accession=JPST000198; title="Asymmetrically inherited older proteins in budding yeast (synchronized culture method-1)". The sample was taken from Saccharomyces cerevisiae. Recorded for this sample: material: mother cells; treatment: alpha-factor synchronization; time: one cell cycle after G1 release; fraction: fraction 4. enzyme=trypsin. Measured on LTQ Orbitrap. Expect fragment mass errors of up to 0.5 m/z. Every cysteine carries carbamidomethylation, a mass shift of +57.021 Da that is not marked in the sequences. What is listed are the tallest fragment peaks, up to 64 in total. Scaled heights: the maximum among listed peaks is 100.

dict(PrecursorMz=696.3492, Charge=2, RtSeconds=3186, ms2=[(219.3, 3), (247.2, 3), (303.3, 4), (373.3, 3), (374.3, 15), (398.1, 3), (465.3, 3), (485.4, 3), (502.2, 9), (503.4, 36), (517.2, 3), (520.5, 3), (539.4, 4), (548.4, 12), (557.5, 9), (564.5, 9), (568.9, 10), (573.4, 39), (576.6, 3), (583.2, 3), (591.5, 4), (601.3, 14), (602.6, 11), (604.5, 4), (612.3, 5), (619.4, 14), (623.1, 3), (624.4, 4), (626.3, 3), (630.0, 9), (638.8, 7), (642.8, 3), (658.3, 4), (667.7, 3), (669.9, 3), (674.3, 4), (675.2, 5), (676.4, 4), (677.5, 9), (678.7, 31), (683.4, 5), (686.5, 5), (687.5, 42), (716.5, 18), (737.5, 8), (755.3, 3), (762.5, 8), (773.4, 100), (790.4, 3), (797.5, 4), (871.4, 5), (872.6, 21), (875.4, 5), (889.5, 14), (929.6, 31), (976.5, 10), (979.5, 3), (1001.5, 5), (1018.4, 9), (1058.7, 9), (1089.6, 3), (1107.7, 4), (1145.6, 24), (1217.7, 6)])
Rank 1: FVSEGVGNVEAQR
How sure: 99%
Modified residues: none; Theoretical neutral mass: 1390.6841 Da; Intensity explained: 70%; Source protein: Protein FYV6 (FYV6, P53913); Residues: 20-32
Fragment annotation:
| m/z | ion |
|---|---|
| 303.3 | y2 |
| 374.3 | y3 |
| 503.4 | y4 |
| 716.5 | y6 |
| 773.4 | y7 |
| 872.6 | y8 |
| 929.6 | y9 |
| 465.3 | y9^2+ |
| 1058.7 | y10 |
| 1145.6 | y11 |
| 573.4 | y11^2+ |
| 623.1 | y12^2+ |
| 247.2 | b2 |
| 520.5 | b5 |
| 619.4 | b6 |
| 790.4 | b8 |
| 889.5 | b9 |
| 1018.4 | b10 |
| 1089.6 | b11 |
| 1217.7 | b12 |
| 485.4 | y4-H2O |
| 755.3 | y7-H2O |
| 564.5 | y11-H2O^2+ |
| 502.2 | b5-H2O |
| 601.3 | b6-H2O |
| 658.3 | b7-H2O |
| 871.4 | b9-H2O |
| 1001.5 | b10-NH3 |
| 219.3 | a2 |
| 591.5 | a6 |
| 762.5 | a8 |
| 687.5 | precursor-H2O^2+ |